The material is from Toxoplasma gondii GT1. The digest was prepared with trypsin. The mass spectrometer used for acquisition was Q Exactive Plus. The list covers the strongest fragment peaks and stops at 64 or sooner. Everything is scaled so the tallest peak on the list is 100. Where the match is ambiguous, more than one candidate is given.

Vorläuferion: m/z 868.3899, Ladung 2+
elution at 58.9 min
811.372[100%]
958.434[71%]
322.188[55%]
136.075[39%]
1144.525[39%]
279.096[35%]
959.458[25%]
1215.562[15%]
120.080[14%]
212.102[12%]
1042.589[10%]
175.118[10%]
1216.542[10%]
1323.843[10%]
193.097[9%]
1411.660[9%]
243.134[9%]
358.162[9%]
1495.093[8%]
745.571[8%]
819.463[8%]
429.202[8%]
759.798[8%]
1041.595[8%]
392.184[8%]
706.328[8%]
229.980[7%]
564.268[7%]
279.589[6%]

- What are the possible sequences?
    YDLEAWFPGYGDFR: 99%

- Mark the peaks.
  120.080 immonium F
136.075 immonium Y
175.118 y1
243.134 internal LE
279.096 b2
322.188 y2
358.162 internal DLE
392.184 b3
811.372 y7
958.434 y8
1144.525 y9
1215.562 y10

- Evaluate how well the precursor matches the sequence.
  With a calculated m/z of 868.3912, the error comes to -1.5 ppm.